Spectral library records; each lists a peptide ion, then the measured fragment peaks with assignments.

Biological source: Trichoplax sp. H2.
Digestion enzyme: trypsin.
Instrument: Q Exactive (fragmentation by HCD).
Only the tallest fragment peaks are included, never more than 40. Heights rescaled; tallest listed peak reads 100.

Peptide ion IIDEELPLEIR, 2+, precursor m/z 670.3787
96.753 / 8, 96.760 / 15,
102.055 / 9 imm. E, 120.081 / 100,
129.102 / 19, 136.076 / 42,
147.113 / 18, 169.133 / 10,
173.128 / 8, 175.118 / 30 y1,
177.102 / 46, 187.143 / 8,
197.128 / 8, 199.180 / 87 a2,
201.123 / 10, 205.097 / 39,
215.139 / 17, 221.129 / 7,
227.175 / 23 b2, 233.164 / 10,
245.075 / 8, 249.159 / 16,
261.972 / 52, 288.202 / 26 y2,
342.202 / 8 b3, 374.119 / 9 int(DEE),
380.157 / 10, 440.261 / 59,
487.201 / 7 int(IDEE), 494.057 / 16,
504.277 / 7, 627.383 / 52 y5,
632.330 / 30, 733.382 / 40,
740.462 / 9 y6, 830.409 / 7,
846.465 / 8, 943.499 / 7,
998.542 / 9 y8, 1113.571 / 42 y9
Est. probability: 0.99

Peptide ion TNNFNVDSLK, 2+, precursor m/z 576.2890
84.045 / 15, 84.081 / 18 imm. K-NH3,
86.097 / 46 imm. L/I, 87.056 / 22 imm. N,
88.040 / 26 imm. D, 96.755 / 9,
101.071 / 12, 120.081 / 31 imm. F,
129.066 / 30, 129.102 / 22 y1-H2O,
130.086 / 14 y1-NH3, 133.061 / 26,
136.076 / 45, 143.081 / 28,
147.112 / 20 y1, 171.076 / 32,
173.092 / 12, 175.119 / 26,
188.103 / 52 a2, 198.087 / 20 b2-H2O,
199.071 / 17 b2-NH3, 216.097 / 100 b2,
244.093 / 13, 269.124 / 15,
270.108 / 13, 287.133 / 27,
347.228 / 13 y3, 451.228 / 23,
462.254 / 14 y4, 566.257 / 14,
648.311 / 14, 675.365 / 18 y6,
681.280 / 33, 794.366 / 39,
822.432 / 7 y7, 865.405 / 39,
866.397 / 7, 908.427 / 26,
936.452 / 48, 937.444 / 14
Est. probability: 0.99

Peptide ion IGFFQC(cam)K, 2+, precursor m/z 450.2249
69.071 / 6, 70.066 / 9,
72.081 / 26, 74.061 / 5,
84.045 / 7 imm. Q-NH3, 84.081 / 10 imm. K-NH3,
86.097 / 100 imm. L/I, 87.055 / 1,
96.754 / 2, 101.071 / 3 imm. Q,
102.055 / 3, 104.053 / 1,
110.072 / 5, 120.081 / 48 imm. F,
129.102 / 12 y1-H2O, 130.086 / 5 y1-NH3,
133.061 / 2, 136.076 / 5,
141.102 / 1, 143.118 / 7 a2,
147.112 / 8 y1, 158.092 / 1,
159.076 / 1, 159.092 / 1,
171.113 / 5 b2, 173.128 / 1,
175.119 / 4, 177.102 / 7 int(GF-CO),
185.164 / 1, 187.144 / 3,
197.128 / 3, 201.123 / 14,
205.097 / 1 int(GF), 215.139 / 3,
218.150 / 1, 230.113 / 2,
288.202 / 4, 307.142 / 6 y2,
418.175 / 3 y3-NH3, 582.270 / 4 y4
Est. probability: 0.95